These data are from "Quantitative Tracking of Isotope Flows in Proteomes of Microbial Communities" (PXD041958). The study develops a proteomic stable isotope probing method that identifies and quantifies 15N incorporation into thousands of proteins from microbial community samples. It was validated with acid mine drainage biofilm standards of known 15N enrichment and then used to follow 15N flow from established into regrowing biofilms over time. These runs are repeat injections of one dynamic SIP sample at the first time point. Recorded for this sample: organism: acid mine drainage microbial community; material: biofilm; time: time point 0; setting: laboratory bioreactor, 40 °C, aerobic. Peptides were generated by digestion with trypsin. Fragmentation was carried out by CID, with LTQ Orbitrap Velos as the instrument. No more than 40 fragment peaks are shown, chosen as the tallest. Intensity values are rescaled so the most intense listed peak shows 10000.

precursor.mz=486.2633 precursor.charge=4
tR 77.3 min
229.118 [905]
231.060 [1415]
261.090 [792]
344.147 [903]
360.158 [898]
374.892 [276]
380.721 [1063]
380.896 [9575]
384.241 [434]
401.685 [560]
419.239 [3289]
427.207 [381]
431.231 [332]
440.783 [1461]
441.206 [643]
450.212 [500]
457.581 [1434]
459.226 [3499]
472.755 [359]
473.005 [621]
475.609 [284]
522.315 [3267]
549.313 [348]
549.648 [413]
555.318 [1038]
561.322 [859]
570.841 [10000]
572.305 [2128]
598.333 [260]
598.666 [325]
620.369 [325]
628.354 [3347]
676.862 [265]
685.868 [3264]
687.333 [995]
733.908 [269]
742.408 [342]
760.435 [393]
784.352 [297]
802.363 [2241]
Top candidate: MEVVLDN[+0.9840]PYILIHEKK
Reliability: very strong, 99%
Could also be: none
Modified residues: deamidation on N7
Molecular formula: C89H144N20O26S
Theoretical neutral mass: 1941.0281 Da
Precursor error: -2.1 ppm
Explained intensity: 87%
Backbone bonds with an ion: 9 of 15
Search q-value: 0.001
Measured neutral mass: 1941.024 Da
Residues the ladder does not order: M1-E2, L11-K16
Ions assigned: 229.118 int. EV, 231.060 int. DN[+0.9840], 261.090 b2, 344.147 int. LDN[+0.9840], 360.158 b3, 380.896 y9+++, 384.241 y6++, 419.239 y10+++, 431.231 a4, 440.783 y7++, 457.581 y11+++, 459.226 b4, 522.315 y8++, 561.322 y14+++, 570.841 y9++, 572.305 b5, 628.354 y10++, 676.862 y11-H2O++, 685.868 y11++, 687.333 b6, 742.408 y12++, 784.352 b7-H2O, 802.363 b7